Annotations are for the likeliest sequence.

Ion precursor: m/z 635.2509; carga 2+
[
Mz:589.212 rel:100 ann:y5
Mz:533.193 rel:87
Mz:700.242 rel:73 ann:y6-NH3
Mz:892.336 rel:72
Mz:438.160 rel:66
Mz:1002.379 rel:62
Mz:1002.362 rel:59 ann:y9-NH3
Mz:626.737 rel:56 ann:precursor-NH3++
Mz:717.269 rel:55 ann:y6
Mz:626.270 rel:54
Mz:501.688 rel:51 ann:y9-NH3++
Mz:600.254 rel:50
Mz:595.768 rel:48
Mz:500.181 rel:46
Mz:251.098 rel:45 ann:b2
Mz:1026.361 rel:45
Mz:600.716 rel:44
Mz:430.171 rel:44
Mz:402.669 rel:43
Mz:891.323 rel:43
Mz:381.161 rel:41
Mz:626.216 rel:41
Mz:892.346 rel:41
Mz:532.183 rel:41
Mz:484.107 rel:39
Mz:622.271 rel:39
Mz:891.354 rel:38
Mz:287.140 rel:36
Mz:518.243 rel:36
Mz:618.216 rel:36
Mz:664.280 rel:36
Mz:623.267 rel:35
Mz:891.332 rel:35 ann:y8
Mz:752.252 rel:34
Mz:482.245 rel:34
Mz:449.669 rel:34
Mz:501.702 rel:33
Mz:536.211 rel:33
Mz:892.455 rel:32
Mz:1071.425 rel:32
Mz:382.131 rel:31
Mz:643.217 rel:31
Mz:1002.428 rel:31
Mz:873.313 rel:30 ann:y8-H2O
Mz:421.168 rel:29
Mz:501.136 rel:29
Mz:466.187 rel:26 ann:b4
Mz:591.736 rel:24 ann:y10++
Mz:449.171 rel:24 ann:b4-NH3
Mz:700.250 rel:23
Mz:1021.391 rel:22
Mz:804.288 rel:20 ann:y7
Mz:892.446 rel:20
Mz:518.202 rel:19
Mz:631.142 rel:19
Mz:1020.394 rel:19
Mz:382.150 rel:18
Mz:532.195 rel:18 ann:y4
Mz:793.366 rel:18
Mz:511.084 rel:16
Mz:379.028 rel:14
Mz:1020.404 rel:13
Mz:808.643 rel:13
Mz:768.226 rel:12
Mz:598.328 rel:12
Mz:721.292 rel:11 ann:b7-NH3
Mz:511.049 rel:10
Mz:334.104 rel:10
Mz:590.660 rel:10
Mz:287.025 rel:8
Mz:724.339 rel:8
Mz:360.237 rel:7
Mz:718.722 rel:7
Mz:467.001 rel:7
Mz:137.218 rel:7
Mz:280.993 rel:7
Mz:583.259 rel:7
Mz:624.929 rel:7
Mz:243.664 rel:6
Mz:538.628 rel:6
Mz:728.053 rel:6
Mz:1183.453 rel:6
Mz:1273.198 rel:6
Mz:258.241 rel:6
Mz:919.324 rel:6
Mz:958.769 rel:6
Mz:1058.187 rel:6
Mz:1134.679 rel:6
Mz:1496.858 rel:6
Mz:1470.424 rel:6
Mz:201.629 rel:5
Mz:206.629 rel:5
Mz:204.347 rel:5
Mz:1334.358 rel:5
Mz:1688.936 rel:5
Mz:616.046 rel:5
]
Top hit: SYQSSQGGY[Phospho]GR (0.99)
Mods: phosphorylation on Y9; Explained intensity: 24%; Backbone bonds with an ion: 7 of 10; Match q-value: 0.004; Protein: Interleukin enhancer-binding factor 3 (ILF3, Q12906); Position in protein: 873-883; Protein's organism: Homo sapiens; Precursor neutral mass: 1268.487 Da; Residues the ladder does not order: G8-R11

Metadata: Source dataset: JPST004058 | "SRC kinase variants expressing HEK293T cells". The sample derives from Homo sapiens. Sample details: strain: HEK293T; material: cell lysate; extract: TiO2 phosphopeptide enrichment. The protease here was trypsin.